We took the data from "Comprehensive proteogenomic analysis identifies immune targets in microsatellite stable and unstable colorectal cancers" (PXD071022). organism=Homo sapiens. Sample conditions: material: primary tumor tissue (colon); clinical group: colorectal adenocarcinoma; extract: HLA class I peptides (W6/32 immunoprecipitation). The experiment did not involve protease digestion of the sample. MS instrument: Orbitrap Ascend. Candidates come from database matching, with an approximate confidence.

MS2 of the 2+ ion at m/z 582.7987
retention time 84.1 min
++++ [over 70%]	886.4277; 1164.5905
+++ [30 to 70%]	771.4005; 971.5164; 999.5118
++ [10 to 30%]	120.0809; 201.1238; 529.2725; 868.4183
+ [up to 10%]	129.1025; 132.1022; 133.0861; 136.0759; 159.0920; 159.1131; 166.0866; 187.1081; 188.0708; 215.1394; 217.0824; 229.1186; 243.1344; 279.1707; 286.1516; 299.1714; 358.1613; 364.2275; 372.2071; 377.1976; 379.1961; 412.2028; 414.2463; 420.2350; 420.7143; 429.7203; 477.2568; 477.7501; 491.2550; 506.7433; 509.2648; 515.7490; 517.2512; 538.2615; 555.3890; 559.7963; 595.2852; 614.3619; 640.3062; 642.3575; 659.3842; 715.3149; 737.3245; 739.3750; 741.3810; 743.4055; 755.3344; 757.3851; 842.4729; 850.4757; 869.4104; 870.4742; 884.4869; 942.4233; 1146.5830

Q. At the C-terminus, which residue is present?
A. F, that is, phenylalanine.

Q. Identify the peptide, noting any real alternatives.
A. {"REKDLEDLF": 0.99}

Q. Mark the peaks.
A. b(7) = 886.43, precursor = 1164.59, b(8) = 999.51, a(8) = 971.52, b(6) = 771.40, b(7)-H2O = 868.42, internal DL-CO = 201.12, immonium F = 120.08, b(4) = 529.27, y(1) = 166.09, b(8)-H2O^2 = 491.26, y(2) = 279.17, b(5) = 642.36, a(6) = 743.41, internal DL = 229.12, b(2) = 286.15, internal LE = 243.13, internal DLE = 358.16, b(6)-H2O^2 = 377.20, internal LE-CO = 215.14, a(5) = 614.36, b(3) = 414.25

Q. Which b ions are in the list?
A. b2, b3, b4, b5, b6, b7 and b8.

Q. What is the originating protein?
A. Serine/arginine-rich splicing factor 9 (SRSF9, Q13242), residues 26 to 34.

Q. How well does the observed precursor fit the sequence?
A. Taking 582.7984 as the calculated m/z, the error equals +0.5 ppm.